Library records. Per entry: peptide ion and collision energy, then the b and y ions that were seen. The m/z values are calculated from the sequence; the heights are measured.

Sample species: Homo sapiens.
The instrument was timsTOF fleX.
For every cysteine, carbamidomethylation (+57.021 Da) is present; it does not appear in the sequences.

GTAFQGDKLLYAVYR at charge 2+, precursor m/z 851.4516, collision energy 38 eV
- 437.251	230 y3
- 671.351	538 y5
- 784.435	666 y6
- 1025.614	538 y8
- 1031.552	692 b10
- 1197.663	999 y10
- 1325.721	615 y11

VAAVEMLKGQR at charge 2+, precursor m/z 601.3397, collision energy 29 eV
- 601.301	541 b6
- 714.385	999 b7
- 842.480	645 b8
- 861.461	458 y7
- 960.530	833 y8

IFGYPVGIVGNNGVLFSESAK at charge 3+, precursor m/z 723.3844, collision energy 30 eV
- 261.160	659 b2
- 434.225	483 y4
- 481.245	834 b4
- 521.257	538 y5
- 668.325	538 y6
- 734.387	626 b7
- 781.409	417 y7
- 844.454	549 y17++
- 847.471	626 b8
- 954.497	999 y19++
- 1028.031	593 y20++
- 1222.606	307 y12
- 1288.668	516 b13

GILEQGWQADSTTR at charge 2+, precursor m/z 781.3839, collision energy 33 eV
- 284.197	999 b3
- 464.246	307 y4
- 541.298	593 b5
- 579.273	198 y5
- 598.320	560 b6
- 650.310	527 y6
- 778.369	680 y7
- 784.399	373 b7
- 912.457	417 b8
- 964.448	977 y8
- 983.495	241 b9
- 1021.470	461 y9
- 1149.528	527 y10
- 1185.553	406 b11
- 1278.571	406 y11

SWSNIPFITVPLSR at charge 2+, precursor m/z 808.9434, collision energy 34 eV
- 274.119	301 b2
- 361.151	375 b3
- 472.288	83 y4
- 475.194	453 b4
- 571.356	199 y5
- 588.278	481 b5
- 672.404	384 y6
- 685.330	291 b6
- 785.488	111 y7
- 832.399	185 b7
- 932.556	236 y8
- 945.483	92 b8
- 1029.609	999 y9
- 1046.531	42 b9
- 1142.693	171 y10
- 1145.599	92 b10
- 1256.736	190 y11
- 1343.768	162 y12

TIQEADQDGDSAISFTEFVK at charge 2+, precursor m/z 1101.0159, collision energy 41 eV
- 343.198	595 b3
- 393.250	909 y3
- 472.240	786 b4
- 522.292	730 y4
- 543.277	999 b5
- 623.340	887 y5
- 658.304	651 b6
- 770.408	247 y6
- 786.363	651 b7
- 857.440	909 y7
- 901.390	550 b8
- 970.524	393 y8
- 1041.562	247 y9
- 1073.438	112 b10
- 1128.594	707 y10
- 1300.642	561 y12
- 1344.591	505 b13
- 1415.669	528 y13
- 1431.623	326 b14

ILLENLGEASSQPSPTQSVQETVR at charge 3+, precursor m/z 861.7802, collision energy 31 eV
- 366.206	975 y6++
- 375.235	128 y3
- 572.801	708 y10++
- 583.345	627 b5
- 632.336	476 y5
- 664.844	918 y12++
- 696.429	859 b6
- 753.451	662 b7
- 772.389	999 y14++
- 818.437	673 y7
- 882.493	255 b8
- 915.945	720 y17++
- 944.456	894 y18++
- 946.495	488 y8
- 1040.562	546 b10
- 1127.594	383 b11
- 1144.596	546 y10
- 1231.628	406 y11
- 1255.653	395 b12
- 1328.680	290 y12

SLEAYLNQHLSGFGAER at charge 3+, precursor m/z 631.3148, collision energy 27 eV
- 401.203	283 b4
- 608.297	530 y11++
- 636.310	371 y6
- 664.839	999 y12++
- 677.350	521 b6
- 746.371	530 y13++
- 781.889	734 y14++
- 836.426	398 y8
- 846.410	521 y15++
- 973.485	486 y9

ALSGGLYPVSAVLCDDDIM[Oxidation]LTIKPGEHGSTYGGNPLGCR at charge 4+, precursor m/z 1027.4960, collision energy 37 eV
- 499.287	359 b6
- 602.308	316 y5
- 662.351	666 b7
- 830.394	384 y8
- 993.457	999 y9
- 1057.526	658 y20++
- 1115.609	359 b12
- 1131.044	179 y21++
- 1181.537	230 y11

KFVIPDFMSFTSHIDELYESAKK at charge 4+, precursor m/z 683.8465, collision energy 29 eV
- 419.737	719 y7++
- 433.277	356 y4
- 488.323	267 b4
- 533.276	395 b9++
- 562.320	433 y5
- 700.403	999 b6
- 710.359	337 y12++
- 725.383	229 y6
- 760.883	382 y13++
- 834.417	375 y14++
- 847.471	636 b7
- 877.933	458 y15++
- 943.454	375 y16++
- 947.956	395 b16++
- 967.509	255 y8
- 978.512	401 b8
- 1004.498	337 b17++
- 1016.988	216 y17++
- 1065.544	318 b9
- 1074.501	547 y18++
- 1082.536	57 y9
- 1123.028	267 y19++
- 1150.551	191 b19++
- 1520.759	216 y13

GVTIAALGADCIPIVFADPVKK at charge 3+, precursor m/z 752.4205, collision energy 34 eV
- 258.145	435 b3
- 371.229	806 b4
- 442.266	500 b5
- 452.269	701 y8++
- 471.329	524 y4
- 513.303	258 b6
- 557.337	193 y10++
- 586.356	435 y5
- 626.387	451 b7
- 657.393	346 y6
- 683.409	411 b8
- 751.408	637 y13++
- 786.926	677 y14++
- 804.461	491 y7
- 815.437	185 y15++
- 871.979	226 y16++
- 903.530	379 y8
- 907.498	491 y17++
- 943.016	999 y18++
- 999.558	226 y19++
- 1016.614	403 y9
- 1029.503	306 b11
- 1050.082	500 y20++
- 1113.667	451 y10
- 1226.751	314 y11
- 1352.724	354 b14
- 1386.781	258 y12